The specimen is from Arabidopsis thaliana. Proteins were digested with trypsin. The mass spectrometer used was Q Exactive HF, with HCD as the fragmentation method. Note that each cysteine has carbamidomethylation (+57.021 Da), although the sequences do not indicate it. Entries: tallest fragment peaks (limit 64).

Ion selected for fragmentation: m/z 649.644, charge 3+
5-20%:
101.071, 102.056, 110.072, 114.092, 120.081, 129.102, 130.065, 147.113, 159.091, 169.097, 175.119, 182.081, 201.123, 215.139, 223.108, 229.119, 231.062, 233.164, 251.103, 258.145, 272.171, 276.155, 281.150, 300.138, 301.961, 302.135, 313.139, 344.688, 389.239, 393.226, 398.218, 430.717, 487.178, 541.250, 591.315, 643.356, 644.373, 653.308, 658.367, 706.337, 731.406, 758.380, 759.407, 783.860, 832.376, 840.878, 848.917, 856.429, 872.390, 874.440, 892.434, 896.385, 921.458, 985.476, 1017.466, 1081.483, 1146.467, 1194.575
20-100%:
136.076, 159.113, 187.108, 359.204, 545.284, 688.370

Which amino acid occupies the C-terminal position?
It is lysine (K).

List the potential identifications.
YSINEHGTEDIPAMIEK (secure, 99%)

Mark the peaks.
102.056,imm. E
110.072,imm. H
129.102,y1-H2O
136.076,imm. Y
147.113,y1
223.108,a2
251.103,b2
258.145,y2-H2O
276.155,y2
300.138,int. PAM
344.688,y6(2+)
389.239,y3
591.315,y5
688.370,y6
783.860,y14-NH3(2+)
848.917,y15(2+)
892.434,y16(2+)
1146.467,b10

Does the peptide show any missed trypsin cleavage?
No site was missed.